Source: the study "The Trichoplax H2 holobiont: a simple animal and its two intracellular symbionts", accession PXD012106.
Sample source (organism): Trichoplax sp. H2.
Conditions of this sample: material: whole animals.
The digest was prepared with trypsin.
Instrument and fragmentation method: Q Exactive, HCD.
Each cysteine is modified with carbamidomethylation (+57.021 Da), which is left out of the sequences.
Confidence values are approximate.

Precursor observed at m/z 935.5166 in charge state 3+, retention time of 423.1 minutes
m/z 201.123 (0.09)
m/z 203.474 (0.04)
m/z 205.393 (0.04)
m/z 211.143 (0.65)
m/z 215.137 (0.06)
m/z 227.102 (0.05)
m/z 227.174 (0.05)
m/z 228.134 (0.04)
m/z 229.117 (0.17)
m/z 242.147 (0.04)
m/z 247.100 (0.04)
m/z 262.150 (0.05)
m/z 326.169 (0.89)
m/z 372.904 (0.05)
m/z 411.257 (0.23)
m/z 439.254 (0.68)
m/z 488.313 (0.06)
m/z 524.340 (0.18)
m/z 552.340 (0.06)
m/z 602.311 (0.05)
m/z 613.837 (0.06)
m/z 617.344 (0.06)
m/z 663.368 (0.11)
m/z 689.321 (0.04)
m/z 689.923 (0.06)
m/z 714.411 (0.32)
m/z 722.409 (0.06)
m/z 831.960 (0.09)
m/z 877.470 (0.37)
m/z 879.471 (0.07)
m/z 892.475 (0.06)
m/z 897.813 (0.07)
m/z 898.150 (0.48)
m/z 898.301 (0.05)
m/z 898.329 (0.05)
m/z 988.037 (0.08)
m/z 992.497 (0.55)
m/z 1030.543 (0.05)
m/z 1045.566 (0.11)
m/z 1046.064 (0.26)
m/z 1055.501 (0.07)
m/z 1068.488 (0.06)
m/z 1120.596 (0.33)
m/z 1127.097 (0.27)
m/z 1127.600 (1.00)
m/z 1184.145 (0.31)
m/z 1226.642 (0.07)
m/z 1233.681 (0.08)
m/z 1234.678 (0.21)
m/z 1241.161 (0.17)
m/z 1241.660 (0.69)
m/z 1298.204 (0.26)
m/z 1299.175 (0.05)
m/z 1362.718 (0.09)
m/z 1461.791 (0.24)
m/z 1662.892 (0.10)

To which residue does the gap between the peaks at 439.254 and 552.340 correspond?
gap=113.086; residue=leucine or isoleucine (L/I); residue mass=113.084

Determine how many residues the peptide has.
24 residues.

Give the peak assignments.
y2 +SR = 262.150 | y4 +LL = 488.313 | y6 +PE = 714.411 | y7 +Y = 877.470 | y8 +D = 992.497 | y9 +K = 1120.596 | y10 +L = 1233.681 | y10^2 = 617.344 | y11 +E = 1362.718 | y12 +V = 1461.791 | y18^2 = 1045.566 | y19^2 +Y = 1127.097 | y21^2 +DI = 1241.161 | y23^3 +PI = 897.813 | b2 +IP = 211.143 | b4 +ID = 439.254 | b5 +I = 552.340 | b9 = 1030.543 | b18^2 = 1046.064 | a4 = 411.257 | a5 = 524.340 | int(SI) = 201.123 | int(LT) = 215.137 | int(PE) = 227.102 | int(IL) = 227.174 | int(ID) = 229.117 | int(PID) = 326.169

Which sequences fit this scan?
#1 IPIDIYDSILTVVELKDYPELLSR - 0.99